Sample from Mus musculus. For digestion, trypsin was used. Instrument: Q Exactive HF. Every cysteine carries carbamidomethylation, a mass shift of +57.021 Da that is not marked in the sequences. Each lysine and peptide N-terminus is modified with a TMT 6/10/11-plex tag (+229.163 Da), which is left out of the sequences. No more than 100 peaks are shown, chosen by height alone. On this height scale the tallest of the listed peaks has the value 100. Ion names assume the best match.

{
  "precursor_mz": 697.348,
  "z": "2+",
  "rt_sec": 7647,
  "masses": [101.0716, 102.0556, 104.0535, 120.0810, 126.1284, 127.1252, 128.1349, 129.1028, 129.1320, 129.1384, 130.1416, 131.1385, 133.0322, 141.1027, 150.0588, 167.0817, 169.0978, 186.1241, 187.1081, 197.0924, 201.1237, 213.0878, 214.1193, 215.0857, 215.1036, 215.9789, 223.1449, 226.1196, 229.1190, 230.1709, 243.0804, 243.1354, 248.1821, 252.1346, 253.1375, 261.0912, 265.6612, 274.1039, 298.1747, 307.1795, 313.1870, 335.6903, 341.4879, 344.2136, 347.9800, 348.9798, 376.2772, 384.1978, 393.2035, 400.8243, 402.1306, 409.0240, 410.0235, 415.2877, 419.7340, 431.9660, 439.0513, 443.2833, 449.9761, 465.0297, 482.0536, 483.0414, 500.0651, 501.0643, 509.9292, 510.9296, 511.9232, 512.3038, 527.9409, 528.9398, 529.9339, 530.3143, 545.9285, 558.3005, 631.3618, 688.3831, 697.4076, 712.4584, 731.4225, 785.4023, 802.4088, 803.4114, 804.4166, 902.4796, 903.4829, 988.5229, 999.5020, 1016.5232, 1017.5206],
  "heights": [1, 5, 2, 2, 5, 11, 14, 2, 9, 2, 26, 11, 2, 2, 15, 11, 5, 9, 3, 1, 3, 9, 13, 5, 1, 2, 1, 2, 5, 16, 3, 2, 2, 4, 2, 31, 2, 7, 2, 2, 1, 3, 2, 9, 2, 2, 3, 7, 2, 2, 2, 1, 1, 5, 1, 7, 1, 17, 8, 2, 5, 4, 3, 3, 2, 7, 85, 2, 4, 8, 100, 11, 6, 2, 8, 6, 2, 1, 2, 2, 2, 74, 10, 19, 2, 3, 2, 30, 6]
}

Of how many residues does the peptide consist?
11 residues.

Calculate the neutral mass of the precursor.
Taking the proton mass 1.00728 off the m/z and then multiplying by 2 gives 1392.681 Da.

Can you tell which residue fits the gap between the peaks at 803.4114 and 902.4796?
The observed gap, 99.0682, agrees with the residue mass of valine (V), 99.0684.

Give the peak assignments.
150.0588,y1
344.2136,b1
443.2833,b2
530.3143,b3
631.3618,b4
688.3831,b5
803.4114,b6
902.4796,b7
1016.5232,b8
261.0912,y2-18
512.3038,b3-18
785.4023,b6-18
999.5020,b8-17
415.2877,a2
988.5229,a8
274.1039,internal TGD
313.1870,internal VNV
102.0556,imm. E
104.0535,imm. M
230.1709,tag ion
126.1284,reporter
127.1252,reporter
128.1349,reporter
129.1320,reporter
129.1384,reporter
130.1416,reporter
131.1385,reporter
804.4166,b6 iso1
903.4829,b7 iso1
1017.5206,b8 iso1

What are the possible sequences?
NVSTGDVNVEM
Match probability: 0.99

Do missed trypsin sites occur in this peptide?
Zero.